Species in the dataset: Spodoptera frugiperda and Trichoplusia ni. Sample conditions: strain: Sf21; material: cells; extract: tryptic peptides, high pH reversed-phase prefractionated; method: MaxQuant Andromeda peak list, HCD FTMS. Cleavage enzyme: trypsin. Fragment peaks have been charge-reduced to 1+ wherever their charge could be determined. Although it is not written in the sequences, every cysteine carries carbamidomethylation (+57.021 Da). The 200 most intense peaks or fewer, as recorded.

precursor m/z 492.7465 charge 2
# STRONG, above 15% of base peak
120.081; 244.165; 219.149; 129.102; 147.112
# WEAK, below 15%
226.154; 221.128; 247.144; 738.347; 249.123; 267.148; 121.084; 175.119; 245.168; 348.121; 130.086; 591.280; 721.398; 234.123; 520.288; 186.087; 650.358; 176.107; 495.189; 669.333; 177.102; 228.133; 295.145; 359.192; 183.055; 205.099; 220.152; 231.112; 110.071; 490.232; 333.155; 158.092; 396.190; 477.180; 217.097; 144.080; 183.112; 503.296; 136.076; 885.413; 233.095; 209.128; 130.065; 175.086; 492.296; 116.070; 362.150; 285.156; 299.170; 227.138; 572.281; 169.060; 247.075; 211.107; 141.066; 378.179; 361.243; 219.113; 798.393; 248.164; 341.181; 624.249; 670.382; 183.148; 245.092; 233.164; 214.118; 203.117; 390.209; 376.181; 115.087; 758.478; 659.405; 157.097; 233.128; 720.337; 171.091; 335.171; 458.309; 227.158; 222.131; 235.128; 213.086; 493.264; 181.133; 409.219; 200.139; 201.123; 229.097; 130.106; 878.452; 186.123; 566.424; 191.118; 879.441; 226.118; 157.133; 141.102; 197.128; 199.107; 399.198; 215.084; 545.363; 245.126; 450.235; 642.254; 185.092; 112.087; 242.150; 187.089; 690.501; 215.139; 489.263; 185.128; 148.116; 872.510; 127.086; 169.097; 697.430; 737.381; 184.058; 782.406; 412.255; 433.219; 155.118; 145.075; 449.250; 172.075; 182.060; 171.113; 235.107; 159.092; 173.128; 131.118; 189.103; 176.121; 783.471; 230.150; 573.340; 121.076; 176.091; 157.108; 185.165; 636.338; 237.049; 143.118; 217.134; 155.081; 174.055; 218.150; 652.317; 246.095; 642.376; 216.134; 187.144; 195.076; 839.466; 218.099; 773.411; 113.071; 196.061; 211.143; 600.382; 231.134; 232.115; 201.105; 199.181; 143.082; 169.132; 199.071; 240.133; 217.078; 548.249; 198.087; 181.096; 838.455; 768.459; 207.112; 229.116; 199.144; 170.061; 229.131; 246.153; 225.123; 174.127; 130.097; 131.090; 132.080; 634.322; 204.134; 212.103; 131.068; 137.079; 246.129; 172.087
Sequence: VFFTMDPK
How sure: secure, 99%
Molecular formula: C47H69N9O12S
Calculated monoisotopic mass: 983.4786 Da
Mass error: -0.2 ppm
Intensity explained: 73%
Backbone bonds with an ion: 7 of 7
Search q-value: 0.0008
Measured neutral mass: 983.478 Da
Fragment ions: 120.081 Imm-F, 121.084 Imm-F iso1, 129.102 y1-H2O, 130.086 y1-NH3, 147.112 y1, 148.116 y1 iso1, 185.092 DP-CO internal, 205.099 TM-CO internal, 213.086 DP internal, 215.084 TM-H2O internal, 219.149 a2, 220.152 a2 iso1, 221.128 FT-CO internal, 222.131 FT-CO internal iso1, 226.154 y2-H2O, 227.138 y2-NH3, 227.158 y2-H2O iso1, 229.131 b2-H2O, 231.112 FT-H2O internal, 232.115 FT-H2O internal iso1, 233.095 TM internal, 244.165 y2, 245.168 y2 iso1, 247.075 MD internal, 247.144 b2, 249.123 FT internal, 267.148 FF-CO internal, 295.145 FF internal, 341.181 y3-H2O, 348.121 TMD internal, 359.192 y3, 378.179 FFT-H2O internal, 396.190 FFT internal, 490.232 y4, 495.189 FTMD internal, 591.280 y5, 720.337 y6-H2O, 738.347 y6, 885.413 y7